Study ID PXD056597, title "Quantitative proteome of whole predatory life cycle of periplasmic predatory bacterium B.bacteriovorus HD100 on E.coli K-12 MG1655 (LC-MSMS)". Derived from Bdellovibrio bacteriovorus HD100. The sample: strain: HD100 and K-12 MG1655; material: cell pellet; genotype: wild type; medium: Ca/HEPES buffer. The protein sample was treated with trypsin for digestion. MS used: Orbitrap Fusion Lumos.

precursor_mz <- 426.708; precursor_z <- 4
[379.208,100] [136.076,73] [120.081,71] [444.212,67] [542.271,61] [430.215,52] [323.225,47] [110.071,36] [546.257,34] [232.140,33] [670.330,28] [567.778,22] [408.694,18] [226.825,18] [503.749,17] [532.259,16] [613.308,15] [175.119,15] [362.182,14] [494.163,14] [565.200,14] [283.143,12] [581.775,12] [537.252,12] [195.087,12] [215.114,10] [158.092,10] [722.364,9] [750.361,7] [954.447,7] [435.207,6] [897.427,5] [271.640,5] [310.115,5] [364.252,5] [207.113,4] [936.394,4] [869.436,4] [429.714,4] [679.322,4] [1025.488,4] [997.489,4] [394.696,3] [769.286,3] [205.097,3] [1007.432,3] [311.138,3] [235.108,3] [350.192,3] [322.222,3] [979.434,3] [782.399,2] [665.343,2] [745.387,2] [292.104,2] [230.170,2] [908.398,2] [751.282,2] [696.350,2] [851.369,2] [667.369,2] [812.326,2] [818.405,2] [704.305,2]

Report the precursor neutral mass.
1702.803 Da, which is the difference m/z − 1.00728 multiplied by 4.

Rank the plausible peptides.
[TMTpro]-HGDDSAFGAYFGR
Assignment confidence: 99%

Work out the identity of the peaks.
Imm-H 110.071
Imm-F 120.081
Imm-Y 136.076
y1-NH3+ 158.092
y1+ 175.119
int FG 205.097
int AY-CO 207.113
y2-NH3+ 215.114
y2+ 232.140
int AY 235.108
y4++ 271.640
int YF-CO 283.143
int YF 311.138
y3-NH3+ 362.182
y3+ 379.208
b5++ 408.694
b6-H2O++ 435.207
b6++ 444.212
b8-H2O++ 537.252
y4+ 542.271
b8++ 546.257
b9++ 581.775
y5+ 613.308
y6+ 670.330